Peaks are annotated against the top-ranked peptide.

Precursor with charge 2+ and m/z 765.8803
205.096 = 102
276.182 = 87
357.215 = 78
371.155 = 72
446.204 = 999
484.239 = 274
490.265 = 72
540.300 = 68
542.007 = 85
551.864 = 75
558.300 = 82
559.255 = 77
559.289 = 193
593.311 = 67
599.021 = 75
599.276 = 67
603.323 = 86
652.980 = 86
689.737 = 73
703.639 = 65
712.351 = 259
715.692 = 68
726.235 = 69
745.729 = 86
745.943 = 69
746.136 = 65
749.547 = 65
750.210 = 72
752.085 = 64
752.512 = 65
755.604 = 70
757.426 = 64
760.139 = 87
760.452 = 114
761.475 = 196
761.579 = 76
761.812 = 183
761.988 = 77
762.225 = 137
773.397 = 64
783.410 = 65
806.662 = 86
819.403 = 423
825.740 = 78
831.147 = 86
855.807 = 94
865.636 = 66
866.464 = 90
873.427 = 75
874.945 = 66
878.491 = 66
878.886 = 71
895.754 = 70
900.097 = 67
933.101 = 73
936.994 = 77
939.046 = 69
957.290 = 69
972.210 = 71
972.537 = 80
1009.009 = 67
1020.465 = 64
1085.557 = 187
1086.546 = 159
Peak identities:
y(1) +W: 205.096
y(4) +PSG: 446.204
y(5) +L: 559.289
y(7) +PY: 819.403
b(5): 484.239
b(6) +D: 599.276
b(7) +L: 712.351
b(10) +PYL: 1085.557
internal PGTD: 371.155
Peptide call: VEPGTDLPYLPSGW (highly likely)
Modifications: none | Intensity explained: 37% | Bond coverage: 6 of 13 | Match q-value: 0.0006 | Protein: Syncollin (Sycn, Q8VCK7) | Position in protein: 60-73 | Taxon: Mus musculus

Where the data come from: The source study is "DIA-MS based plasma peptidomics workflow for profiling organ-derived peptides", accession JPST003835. The analysed material came from Mus musculus. Sample conditions: material: pancreas; extract: endogenous peptide extract. Enzyme: none (no digestion step). The measurements were made on timsTOF HT.